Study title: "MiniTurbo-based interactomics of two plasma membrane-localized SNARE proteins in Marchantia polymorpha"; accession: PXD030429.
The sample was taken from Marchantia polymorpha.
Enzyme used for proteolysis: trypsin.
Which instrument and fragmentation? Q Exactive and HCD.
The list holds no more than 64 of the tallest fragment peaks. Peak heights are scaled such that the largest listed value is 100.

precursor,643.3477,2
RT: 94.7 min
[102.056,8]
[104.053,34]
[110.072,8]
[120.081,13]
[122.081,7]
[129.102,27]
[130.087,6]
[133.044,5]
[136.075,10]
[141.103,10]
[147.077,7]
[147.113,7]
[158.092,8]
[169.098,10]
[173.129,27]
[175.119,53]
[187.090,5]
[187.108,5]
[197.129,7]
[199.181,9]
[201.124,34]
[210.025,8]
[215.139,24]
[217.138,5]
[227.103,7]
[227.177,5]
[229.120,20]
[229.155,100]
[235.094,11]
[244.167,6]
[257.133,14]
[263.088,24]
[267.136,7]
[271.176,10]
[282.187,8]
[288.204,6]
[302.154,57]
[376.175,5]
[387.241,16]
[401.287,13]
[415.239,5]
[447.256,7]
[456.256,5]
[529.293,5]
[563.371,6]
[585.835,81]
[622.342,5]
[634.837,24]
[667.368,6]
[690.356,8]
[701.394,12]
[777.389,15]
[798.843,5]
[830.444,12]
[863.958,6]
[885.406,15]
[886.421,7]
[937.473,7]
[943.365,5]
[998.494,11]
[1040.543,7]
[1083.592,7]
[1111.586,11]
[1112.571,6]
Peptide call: DLAREGNEIIR [very high, 99%]
Modifications: none | Calculated mass: 1284.6786 Da | Intensity explained: 36% | Bond coverage: 7 of 10 | Source protein: Ribulose bisphosphate carboxylase large chain (rbcL, P06292) | Position in protein: 436-446 | Species: Marchantia polymorpha | Measured neutral mass: 1284.681 Da | Order not fixed by the main ion series: A3-R4, G6-E8
Ion assignments: 175.12 y1 | 288.20 y2 | 401.29 y3 | 701.39 y6 | 830.44 y7 | 529.29 y9(2+) | 585.84 y10(2+) | 229.12 b2 | 456.26 b4 | 885.41 b8 | 998.49 b9 | 1111.59 b10 | 158.09 y1-17 | 271.18 y2-17 | 1040.54 y9-17 | 201.12 a2 | 634.84 precursor-17(2+) | 102.06 imm E